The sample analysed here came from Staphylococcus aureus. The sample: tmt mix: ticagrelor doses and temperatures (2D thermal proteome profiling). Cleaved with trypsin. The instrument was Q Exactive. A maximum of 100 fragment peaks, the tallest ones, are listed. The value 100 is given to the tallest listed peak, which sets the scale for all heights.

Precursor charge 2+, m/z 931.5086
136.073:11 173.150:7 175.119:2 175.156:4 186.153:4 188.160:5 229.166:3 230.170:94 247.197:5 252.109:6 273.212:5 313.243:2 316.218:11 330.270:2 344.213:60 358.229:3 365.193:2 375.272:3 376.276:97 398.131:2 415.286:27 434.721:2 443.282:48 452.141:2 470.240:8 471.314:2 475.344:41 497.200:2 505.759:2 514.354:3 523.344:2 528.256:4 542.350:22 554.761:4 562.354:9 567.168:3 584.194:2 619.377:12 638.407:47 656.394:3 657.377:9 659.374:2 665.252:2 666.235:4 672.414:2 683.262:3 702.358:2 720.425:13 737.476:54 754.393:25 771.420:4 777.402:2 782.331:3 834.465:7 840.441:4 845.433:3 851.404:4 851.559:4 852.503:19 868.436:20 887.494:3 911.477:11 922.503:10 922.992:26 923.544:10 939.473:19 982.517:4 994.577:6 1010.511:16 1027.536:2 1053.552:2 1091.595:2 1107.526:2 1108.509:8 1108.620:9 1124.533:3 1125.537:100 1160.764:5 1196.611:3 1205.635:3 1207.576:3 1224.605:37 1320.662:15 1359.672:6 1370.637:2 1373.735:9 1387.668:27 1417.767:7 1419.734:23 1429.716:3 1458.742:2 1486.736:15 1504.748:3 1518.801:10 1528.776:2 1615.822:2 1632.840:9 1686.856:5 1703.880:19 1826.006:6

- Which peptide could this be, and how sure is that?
  1) (+229.16)-NVVDD(-18.01)NAADVYVK(+229.16) (confidence 90%)

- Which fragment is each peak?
    136.073 immonium Y
  230.170 tag ion
  316.218 a(1)
  344.213 b(1)
  376.276 y(1)
  398.131 internal DD(-18.01)NA
  415.286 a(2)
  443.282 b(2)
  475.344 y(2)
  514.354 a(3)
  542.350 b(3)
  638.407 y(3)
  657.377 b(4)
  737.476 y(4)
  754.393 b(5)
  840.441 a(6)
  851.404 b(6)-NH3
  852.503 y(5)
  868.436 b(6)
  911.477 a(7)
  922.503 p-H2O++
  922.992 p-NH3++
  923.544 y(6)
  939.473 b(7)
  982.517 a(8)
  994.577 y(7)
  1010.511 b(8)
  1091.595 y(8)-NH3
  1107.526 b(9)-H2O
  1108.509 b(9)-NH3
  1108.620 y(8)
  1125.537 b(9)
  1196.611 a(10)
  1205.635 y(9)
  1207.576 b(10)-NH3
  1224.605 b(10)
  1320.662 y(10)
  1359.672 a(11)
  1370.637 b(11)-NH3
  1387.668 b(11)
  1419.734 y(11)
  1458.742 a(12)
  1486.736 b(12)
  1518.801 y(12)

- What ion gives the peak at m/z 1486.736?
  Identity of m/z 1486.736: b(12) - the first 12 residues (NVVDDNAADVYV), charge 1+.

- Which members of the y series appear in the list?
  y1, y2, y3, y4, y5, y6, y7, y8, y9, y10, y11 and y12.

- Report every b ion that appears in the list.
  b1, b2, b3, b4, b5, b6, b7, b8, b9, b10, b11 and b12.